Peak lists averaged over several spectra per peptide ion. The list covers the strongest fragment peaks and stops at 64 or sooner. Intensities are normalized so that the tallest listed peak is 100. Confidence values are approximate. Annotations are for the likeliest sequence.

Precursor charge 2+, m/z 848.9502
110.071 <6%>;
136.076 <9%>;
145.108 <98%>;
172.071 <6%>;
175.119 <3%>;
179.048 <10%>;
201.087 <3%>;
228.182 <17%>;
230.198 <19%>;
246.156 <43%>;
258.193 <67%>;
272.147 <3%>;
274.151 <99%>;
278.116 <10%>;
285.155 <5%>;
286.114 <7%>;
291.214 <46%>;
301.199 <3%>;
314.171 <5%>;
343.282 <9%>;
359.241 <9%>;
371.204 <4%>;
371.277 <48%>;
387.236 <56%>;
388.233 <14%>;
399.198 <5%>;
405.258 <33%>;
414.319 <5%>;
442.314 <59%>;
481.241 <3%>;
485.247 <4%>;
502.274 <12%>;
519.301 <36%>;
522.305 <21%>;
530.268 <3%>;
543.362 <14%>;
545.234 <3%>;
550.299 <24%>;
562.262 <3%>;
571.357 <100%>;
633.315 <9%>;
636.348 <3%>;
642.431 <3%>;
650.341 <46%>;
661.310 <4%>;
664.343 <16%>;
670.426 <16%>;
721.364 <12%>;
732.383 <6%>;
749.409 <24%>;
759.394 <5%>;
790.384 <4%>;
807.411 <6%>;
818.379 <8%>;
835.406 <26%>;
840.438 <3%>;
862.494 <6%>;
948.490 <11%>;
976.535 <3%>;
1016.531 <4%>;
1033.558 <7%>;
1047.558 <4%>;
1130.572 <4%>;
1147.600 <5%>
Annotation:
  291.214 y1
  405.258 y2
  519.301 y3
  650.341 y4
  749.409 y5
  862.494 y6
  976.535 y7
  1033.558 y8
  1147.600 y9
  274.151 b1
  387.236 b2
  550.299 b3
  664.343 b4
  721.364 b5
  835.406 b6
  948.490 b7
  1047.558 b8
  388.233 y2-NH3
  502.274 y3-NH3
  633.315 y4-NH3
  732.383 y5-NH3
  1016.531 y8-NH3
  1130.572 y9-NH3
  818.379 b6-NH3
  246.156 a1
  359.241 a2
  522.305 a3
  636.348 a4
  807.411 a6
  840.438 p-NH3^2
  172.071 internal NG
  278.116 internal YN
  285.155 internal GNI
  286.114 internal NGN
  399.198 internal NGNI
  136.076 Imm-Y
  145.108 whole tag
Rank 1: (+144.10)-ELYNGNIVMNNK(+144.10)
Reliability: confident
Chemical formula: C68[13C]6H121N19[15N]2O22S; Theoretical neutral mass: 1695.8858 Da; Share of listed intensity explained: 63%; Cleavages seen: 11 of 11; Order not shown by the fragments: none

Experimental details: The specimen is from Plasmodium falciparum. Fragmentation type: HCD.